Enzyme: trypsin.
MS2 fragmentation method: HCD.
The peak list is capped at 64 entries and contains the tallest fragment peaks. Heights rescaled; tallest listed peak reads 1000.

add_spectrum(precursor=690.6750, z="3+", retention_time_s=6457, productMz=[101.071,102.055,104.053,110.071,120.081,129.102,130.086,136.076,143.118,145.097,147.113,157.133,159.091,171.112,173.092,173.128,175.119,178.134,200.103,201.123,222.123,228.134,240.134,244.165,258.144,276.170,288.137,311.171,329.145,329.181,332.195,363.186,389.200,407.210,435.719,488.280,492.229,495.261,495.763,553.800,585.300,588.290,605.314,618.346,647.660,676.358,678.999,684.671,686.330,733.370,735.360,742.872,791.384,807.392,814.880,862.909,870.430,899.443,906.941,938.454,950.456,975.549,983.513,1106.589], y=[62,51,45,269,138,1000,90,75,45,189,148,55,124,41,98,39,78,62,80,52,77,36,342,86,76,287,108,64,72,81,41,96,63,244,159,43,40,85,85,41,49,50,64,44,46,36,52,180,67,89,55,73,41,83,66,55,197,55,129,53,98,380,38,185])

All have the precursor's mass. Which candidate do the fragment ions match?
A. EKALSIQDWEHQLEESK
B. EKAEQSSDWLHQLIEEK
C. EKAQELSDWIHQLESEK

The answer is C, EKAQELSDWIHQLESEK. In terms of matched b and y ions, the counts are 11 for A, 5 for B and 15 for C.

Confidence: 0.99
Assignments:
| m/z | ion |
|---|---|
| 147.11 | y1 |
| 363.19 | y3 |
| 492.23 | y4 |
| 605.31 | y5 |
| 733.37 | y6 |
| 870.43 | y7 |
| 435.72 | y7++ |
| 983.51 | y8 |
| 585.30 | y9++ |
| 686.33 | y11++ |
| 742.87 | y12++ |
| 807.39 | y13++ |
| 906.94 | y15++ |
| 647.66 | y16+++ |
| 258.14 | b2 |
| 329.18 | b3 |
| 129.10 | y1-H2O |
| 130.09 | y1-NH3 |
| 173.09 | y3-H2O++ |
| 588.29 | y5-NH3 |
| 862.91 | y14-NH3++ |
| 240.13 | b2-H2O |
| 311.17 | b3-H2O |
| 102.06 | a1 |
| 684.67 | p-H2O+++ |
| 329.15 | int AQE |
| 101.07 | immonium Q |
| 110.07 | immonium H |
| 159.09 | immonium W |